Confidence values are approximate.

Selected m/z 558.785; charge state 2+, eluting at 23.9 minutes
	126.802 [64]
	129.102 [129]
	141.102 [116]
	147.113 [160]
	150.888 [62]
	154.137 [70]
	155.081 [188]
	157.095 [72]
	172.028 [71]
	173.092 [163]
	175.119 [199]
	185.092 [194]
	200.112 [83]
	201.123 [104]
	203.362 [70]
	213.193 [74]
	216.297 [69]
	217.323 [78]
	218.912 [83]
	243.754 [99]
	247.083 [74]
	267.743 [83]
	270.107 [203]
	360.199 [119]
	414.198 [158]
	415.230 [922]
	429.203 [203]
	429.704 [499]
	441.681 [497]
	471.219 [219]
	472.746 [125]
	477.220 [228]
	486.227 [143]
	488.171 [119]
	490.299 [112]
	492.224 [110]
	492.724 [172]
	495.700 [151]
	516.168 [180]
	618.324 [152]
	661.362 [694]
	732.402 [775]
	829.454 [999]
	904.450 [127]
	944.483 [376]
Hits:
1. ATDPAGNLTTR | confident
Modifications: none; Elemental formula: C45H77N15O18; Calculated mass: 1115.5571 Da; Bond coverage: 6 of 10; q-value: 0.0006; Protein's organism: Candidatus Thiodictyon; Neutral mass: 1115.555 Da; Order not fixed by the main ion series: A1-T2, G6-N7, L8-T10
Ion assignments: {"155.08": "b(2)-H2O+", "173.09": "b(2)+", "175.12": "y(1)+", "270.11": "b(3)-H2O+", "415.23": "y(8)++", "472.75": "y(9)++", "490.30": "y(4)+", "661.36": "y(6)+", "732.40": "y(7)+", "829.45": "y(8)+", "944.48": "y(9)+"}

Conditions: Species sampled: Candidatus Thiodictyon syntrophicum str. Cad16. The sample: strain: Cad16T; genome: GCA_002813775.1; material: cells from in situ dialysis bag culture; medium: autotrophic Pfennig's medium II; setting: Lake Cadagno chemocline, in situ. Proteolysis was carried out with trypsin. The peptide ions were fragmented by HCD; the mass spectrometer was Q Exactive.